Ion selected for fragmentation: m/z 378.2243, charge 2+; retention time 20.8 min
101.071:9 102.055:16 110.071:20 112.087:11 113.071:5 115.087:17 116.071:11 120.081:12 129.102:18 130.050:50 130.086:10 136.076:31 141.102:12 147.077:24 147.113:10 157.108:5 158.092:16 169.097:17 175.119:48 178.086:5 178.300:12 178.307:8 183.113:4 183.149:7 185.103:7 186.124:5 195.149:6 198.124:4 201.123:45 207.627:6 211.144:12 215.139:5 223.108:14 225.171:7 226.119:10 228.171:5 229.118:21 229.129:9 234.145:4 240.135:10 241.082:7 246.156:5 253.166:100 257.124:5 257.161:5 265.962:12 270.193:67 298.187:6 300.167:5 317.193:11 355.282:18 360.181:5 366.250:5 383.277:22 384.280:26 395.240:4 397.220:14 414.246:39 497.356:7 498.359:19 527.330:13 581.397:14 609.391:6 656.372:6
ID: VELPAAR (confidence 99%)
Mods: none
Molecular formula: C33H58N10O10
Calculated monoisotopic mass: 754.4337 Da
Precursor mass error: +0.4 ppm
Intensity explained: 29%
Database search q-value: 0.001
Observed mass: 754.434 Da
Peak labels:
- 102.055: imm(E)
- 112.087: imm(R-NH3)
- 157.108: y(1)-H2O
- 158.092: y(1)-NH3
- 175.119: y(1)
- 201.123: a(2)
- 207.627: y(4)^2
- 229.118: b(2)
- 229.129: y(2)-NH3
- 240.135: int PAA
- 246.156: y(2)
- 300.167: y(3)-NH3
- 317.193: y(3)
- 397.220: y(4)-NH3
- 414.246: y(4)
- 527.330: y(5)
- 656.372: y(6)

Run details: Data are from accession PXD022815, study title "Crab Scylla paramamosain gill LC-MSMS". The sample was obtained from Scylla paramamosain. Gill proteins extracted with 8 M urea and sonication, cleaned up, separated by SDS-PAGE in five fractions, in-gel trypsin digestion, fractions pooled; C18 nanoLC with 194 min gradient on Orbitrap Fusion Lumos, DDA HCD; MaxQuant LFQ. Enzyme used for proteolysis: trypsin. Instrument: Orbitrap Fusion Lumos; fragmentation: HCD.